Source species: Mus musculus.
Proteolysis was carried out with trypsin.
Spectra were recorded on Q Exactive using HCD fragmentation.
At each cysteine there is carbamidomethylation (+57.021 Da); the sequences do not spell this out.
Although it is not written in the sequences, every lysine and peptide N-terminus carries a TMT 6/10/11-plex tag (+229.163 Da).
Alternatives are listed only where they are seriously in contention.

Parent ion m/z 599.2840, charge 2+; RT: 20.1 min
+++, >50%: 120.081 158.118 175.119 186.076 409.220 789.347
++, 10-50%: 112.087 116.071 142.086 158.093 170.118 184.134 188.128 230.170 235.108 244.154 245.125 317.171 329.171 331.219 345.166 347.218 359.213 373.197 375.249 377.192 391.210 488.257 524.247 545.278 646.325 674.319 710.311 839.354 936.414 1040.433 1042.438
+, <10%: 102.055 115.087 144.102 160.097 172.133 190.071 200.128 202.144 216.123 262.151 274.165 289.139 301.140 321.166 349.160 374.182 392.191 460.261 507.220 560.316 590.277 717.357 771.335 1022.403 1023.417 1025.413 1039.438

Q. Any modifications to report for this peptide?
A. Modifications to report: none.

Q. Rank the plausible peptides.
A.
1. EEGEDFSR | 0.99

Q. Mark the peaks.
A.
102.055 imm(E)
112.087 imm(R-NH3)
120.081 imm(F)
158.093 y1-NH3
175.119 y1
230.170 cleaved tag
235.108 int. FS
245.125 y2-NH3
262.151 y2
331.219 a1
359.213 b1
391.210 y3-H2O
392.191 y3-NH3
409.220 y3
460.261 a2
488.257 b2
507.220 y4-NH3
524.247 y4
545.278 b3
590.277 p-H2O++
646.325 a4
674.319 b4
710.311 y6
771.335 b5-H2O
789.347 b5
839.354 y7
936.414 b6

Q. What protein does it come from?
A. Histidine rich calcium binding protein (Hrc, G5E8J6), residues 75 to 82.

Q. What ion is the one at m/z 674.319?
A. m/z 674.319 is b4: the first 4 residues (EEGE), charge 1+.

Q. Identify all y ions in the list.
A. y1, y2, y3, y4, y6 and y7.